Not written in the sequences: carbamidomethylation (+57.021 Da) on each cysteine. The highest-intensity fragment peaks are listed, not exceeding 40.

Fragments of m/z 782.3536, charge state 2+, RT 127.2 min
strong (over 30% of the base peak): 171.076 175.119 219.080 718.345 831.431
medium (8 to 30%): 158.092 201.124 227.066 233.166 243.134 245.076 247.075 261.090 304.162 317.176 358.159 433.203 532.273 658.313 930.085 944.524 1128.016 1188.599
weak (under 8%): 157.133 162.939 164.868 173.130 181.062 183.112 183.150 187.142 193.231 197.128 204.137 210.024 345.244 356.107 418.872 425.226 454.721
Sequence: DMEDEILWVEER
Estimated confidence: 0.99
Modified residues: none
Chemical formula: C67H102N16O25S
Calculated mass: 1562.6923 Da
Mass error: +0.2 ppm
Share of listed intensity explained: 67%
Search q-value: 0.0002
Measured neutral mass: 1562.693 Da
Residues the ladder does not order: D1-M2, D4-E5
Peaks accounted for: 158.09 -> y1-NH3; 175.12 -> y1; 219.08 -> a2; 227.07 -> internal-ED-H2O; 243.13 -> internal-EI; 245.08 -> internal-ED; 247.08 -> b2; 261.09 -> internal-ME; 304.16 -> y2; 358.16 -> internal-DEI; 433.20 -> y3; 532.27 -> y4; 718.35 -> y5; 831.43 -> y6; 944.52 -> y7; 1188.60 -> y9

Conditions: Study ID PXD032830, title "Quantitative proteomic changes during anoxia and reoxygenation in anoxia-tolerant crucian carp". Protein digestion was performed with trypsin. Instrument = Q Exactive.